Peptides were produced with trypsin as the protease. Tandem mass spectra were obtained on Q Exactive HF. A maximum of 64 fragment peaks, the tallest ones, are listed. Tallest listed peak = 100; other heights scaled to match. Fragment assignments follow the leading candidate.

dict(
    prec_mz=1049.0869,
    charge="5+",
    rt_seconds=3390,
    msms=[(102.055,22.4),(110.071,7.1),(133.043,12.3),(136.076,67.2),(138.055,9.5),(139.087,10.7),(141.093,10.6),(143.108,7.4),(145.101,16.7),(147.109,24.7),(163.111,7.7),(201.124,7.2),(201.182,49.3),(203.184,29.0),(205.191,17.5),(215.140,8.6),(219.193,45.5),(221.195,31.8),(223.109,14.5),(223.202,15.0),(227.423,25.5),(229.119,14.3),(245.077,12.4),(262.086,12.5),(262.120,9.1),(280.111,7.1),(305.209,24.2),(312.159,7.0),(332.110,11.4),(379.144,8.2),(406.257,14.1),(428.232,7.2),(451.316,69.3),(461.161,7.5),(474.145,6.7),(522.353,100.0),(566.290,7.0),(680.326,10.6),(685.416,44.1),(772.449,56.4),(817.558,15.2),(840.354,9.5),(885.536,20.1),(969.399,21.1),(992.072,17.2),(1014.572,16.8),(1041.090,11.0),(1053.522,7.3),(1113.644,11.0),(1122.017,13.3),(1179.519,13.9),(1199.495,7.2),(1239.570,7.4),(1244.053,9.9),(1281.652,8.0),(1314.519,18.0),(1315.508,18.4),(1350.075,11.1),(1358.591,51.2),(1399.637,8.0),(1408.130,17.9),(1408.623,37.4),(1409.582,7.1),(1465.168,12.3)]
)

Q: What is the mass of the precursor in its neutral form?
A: Mass (neutral) 5240.398 Da, computed as (m/z − 1.00728) × 5.

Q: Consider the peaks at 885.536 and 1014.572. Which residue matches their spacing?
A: The two peaks differ by 129.036; this matches glutamate (E), residue mass 129.043.

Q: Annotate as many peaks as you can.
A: 451.32: y1, 522.35: y2, 685.42: y3, 772.45: y4, 885.54: y5, 1014.57: y6, 1113.64: y7, 406.26: b1, 566.29: b2, 680.33: b3, 840.35: b4, 969.40: b5, 1199.50: b7, 1314.52: b8, 1122.02: b13++, 1179.52: b14++, 1244.05: b15++, 1358.59: b17++, 1408.13: b18++, 1350.08: b17-NH3++, 201.12: int(LS), 215.14: int(IT), 229.12: int(EV), 245.08: int(ED), 262.09: int(TC(cam)), 262.12: int(NF), 332.11: int(ESD), 379.14: int(C(cam)FA), 474.15: int(DEND), 102.06: imm(E), 133.04: imm(C(cam)), 136.08: imm(Y), 1408.62: b18++ M+1

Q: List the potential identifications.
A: {"(itraq8)-TC(cam)NC(cam)ETEDYGEK(itraq8)FDENDVITC(cam)FANFESDEVELSYAK(itraq8)": "99%"}